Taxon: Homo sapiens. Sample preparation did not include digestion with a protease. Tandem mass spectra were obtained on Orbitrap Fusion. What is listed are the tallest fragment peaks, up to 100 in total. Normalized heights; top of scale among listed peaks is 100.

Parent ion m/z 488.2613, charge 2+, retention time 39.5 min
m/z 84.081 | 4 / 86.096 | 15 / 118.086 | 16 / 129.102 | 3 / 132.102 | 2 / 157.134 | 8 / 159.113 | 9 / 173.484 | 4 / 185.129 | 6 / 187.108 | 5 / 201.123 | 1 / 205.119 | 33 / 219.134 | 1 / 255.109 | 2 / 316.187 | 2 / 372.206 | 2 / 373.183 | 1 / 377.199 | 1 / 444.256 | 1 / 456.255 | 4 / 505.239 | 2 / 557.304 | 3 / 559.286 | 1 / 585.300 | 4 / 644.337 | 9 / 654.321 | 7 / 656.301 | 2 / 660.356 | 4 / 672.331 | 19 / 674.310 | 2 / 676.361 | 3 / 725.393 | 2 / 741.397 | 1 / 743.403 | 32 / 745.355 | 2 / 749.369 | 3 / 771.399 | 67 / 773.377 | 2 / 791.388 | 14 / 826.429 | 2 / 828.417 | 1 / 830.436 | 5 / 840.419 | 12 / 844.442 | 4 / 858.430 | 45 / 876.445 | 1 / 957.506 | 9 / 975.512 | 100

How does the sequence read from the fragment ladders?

The precursor ion at m/z 488.2613 carries charge 2+, so its neutral mass is 974.508 Da.

Start at 19.018 (water plus a proton) and follow the y series from the C-terminus:
y1 118.086: +99.068 = V
y2 205.119: +87.033 = S
y? 676.361: +471.242 = a gap of unknown composition
y? 791.388: +115.027 = D
Gap between the last y ion and the whole peptide (MH+): 184.13 = a gap, perhaps A + L/I

b ions read from the N-terminal end; the starting point is a proton (1.007):
b2 185.129: +184.122 = a gap, perhaps A + L/I
b4 456.255: +271.126 = a gap, perhaps D + R
b5 585.300: +129.045 = E
b6 672.331: +87.031 = S
b7 771.399: +99.068 = V
b8 858.430: +87.031 = S
Final b -> MH+ less water: 99.07 = V

Joining the ladders at b 456.255 and y 676.361: 156.09 = R

That gives [gap 184.122]DRESVSV; these steps do not settle the rest.

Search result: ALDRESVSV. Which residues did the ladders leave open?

184.122 Da is AL, whose residues add up to 184.121.
Peptide mass: 974.503 Da (calculated).

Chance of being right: 0.99
Peak annotations:
m/z 86.096: imm. L/I
m/z 118.086: y_1
m/z 157.134: a_2
m/z 185.129: b_2
m/z 187.108: y_2-H2O
m/z 205.119: y_2
m/z 373.183: int(RES)
m/z 377.199: b_7-H2O++
m/z 456.255: b_4
m/z 557.304: a_5
m/z 585.300: b_5
m/z 644.337: a_6
m/z 654.321: b_6-H2O
m/z 672.331: b_6
m/z 676.361: y_6
m/z 743.403: a_7
m/z 771.399: b_7
m/z 773.377: y_7-H2O
m/z 791.388: y_7
m/z 830.436: a_8
m/z 840.419: b_8-H2O
m/z 858.430: b_8
m/z 975.512: prec